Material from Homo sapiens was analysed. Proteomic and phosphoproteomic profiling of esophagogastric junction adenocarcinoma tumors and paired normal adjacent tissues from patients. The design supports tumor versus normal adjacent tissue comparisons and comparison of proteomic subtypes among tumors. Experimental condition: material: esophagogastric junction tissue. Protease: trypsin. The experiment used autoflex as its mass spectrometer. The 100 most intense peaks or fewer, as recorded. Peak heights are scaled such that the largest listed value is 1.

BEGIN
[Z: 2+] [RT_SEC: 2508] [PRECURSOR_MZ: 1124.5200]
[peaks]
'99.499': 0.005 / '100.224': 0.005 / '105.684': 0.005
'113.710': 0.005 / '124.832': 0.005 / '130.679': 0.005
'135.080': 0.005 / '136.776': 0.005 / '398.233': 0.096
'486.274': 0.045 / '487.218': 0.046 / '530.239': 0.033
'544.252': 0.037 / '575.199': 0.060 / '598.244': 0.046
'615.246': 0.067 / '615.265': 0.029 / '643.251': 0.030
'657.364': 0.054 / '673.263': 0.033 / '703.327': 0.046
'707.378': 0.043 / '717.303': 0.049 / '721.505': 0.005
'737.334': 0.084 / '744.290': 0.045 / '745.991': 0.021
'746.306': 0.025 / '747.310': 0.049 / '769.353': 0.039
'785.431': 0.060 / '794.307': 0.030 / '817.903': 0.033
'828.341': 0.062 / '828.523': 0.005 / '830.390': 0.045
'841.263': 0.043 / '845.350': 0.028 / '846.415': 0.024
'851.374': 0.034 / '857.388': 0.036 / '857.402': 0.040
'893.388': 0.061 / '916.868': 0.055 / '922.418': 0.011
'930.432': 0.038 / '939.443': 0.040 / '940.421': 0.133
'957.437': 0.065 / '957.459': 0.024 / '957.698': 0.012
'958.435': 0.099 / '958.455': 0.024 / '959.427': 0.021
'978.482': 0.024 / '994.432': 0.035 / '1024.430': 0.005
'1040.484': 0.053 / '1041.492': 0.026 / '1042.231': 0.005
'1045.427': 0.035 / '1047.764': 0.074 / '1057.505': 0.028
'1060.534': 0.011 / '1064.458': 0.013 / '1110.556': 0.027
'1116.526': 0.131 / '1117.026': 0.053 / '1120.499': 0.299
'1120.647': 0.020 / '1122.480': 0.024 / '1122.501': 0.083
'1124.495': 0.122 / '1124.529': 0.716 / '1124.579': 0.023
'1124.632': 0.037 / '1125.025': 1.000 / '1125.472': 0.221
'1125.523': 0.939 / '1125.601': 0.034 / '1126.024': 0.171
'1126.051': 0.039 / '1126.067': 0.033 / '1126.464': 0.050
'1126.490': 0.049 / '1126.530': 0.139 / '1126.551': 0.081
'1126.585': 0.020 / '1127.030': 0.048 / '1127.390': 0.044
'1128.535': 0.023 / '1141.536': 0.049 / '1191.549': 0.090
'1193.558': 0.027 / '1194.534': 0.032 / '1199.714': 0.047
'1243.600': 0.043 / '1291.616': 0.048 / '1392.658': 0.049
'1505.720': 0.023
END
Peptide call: AVEADEELTVAYGYDHSPPGK [0.90]
Mass error: -3.4 ppm; Matched intensity: 54%; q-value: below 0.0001; Precursor neutral mass: 2247.025 Da; Order taken from the database: A1-A4, D5-E6, G13-S17, P18-K21
Fragment annotation: 398.233 y4; 615.265 b6; 744.290 b7; 857.388 b8; 930.432 y17-H2O++; 939.443 y17++; 940.421 b9-H2O; 957.437 y9; 958.435 b9; 1057.505 b10; 1120.499 y10; 1124.529 precursor++; 1125.025 precursor++ M+1; 1125.523 precursor++ M+2; 1126.024 precursor++ M+3; 1128.535 b11; 1191.549 y11; 1291.616 b12